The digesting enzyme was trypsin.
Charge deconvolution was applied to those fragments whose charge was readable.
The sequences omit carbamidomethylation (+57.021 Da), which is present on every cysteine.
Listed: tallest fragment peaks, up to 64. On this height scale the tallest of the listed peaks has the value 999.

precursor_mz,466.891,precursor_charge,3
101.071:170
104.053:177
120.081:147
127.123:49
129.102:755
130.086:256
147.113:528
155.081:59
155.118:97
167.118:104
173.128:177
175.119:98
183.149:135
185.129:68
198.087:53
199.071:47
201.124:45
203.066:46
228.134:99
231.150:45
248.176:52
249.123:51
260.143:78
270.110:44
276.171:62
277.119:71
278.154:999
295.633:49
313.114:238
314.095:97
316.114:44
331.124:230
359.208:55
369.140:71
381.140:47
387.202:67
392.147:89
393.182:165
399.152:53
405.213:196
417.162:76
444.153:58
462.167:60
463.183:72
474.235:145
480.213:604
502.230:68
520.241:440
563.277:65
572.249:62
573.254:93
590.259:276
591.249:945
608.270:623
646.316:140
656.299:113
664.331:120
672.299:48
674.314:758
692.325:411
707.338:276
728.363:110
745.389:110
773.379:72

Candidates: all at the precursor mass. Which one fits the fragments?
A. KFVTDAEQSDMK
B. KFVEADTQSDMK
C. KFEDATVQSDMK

Chosen: C (KFEDATVQSDMK). A count of matched b and y ions gives 6 for A, 6 for B and 10 for C.

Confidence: 0.99
Peak annotations: 101.071 is immonium Q, 104.053 is immonium M, 120.081 is immonium F, 129.102 is y1-H2O, 130.086 is y1-NH3, 147.113 is y1, 173.128 is internal TV-CO, 201.124 is internal TV, 203.066 is internal SD, 228.134 is internal VQ, 248.176 is a2, 249.123 is internal FE-CO, 260.143 is y2-H2O, 276.171 is b2, 277.119 is internal FE, 278.154 is y2, 295.633 is y5-H2O^2, 313.114 is internal QSD-H2O, 316.114 is internal EDA, 331.124 is internal QSD, 387.202 is b3-H2O, 392.147 is internal FED, 393.182 is y3, 405.213 is b3, 417.162 is internal EDAT, 462.167 is internal QSDM, 463.183 is y4-NH3, 480.213 is y4, 502.230 is b4-H2O, 520.241 is b4, 590.259 is y5-H2O, 591.249 is y5-NH3, 608.270 is y5, 664.331 is a6, 674.314 is b6-H2O, 692.325 is b6, 707.338 is y6, 773.379 is b7-H2O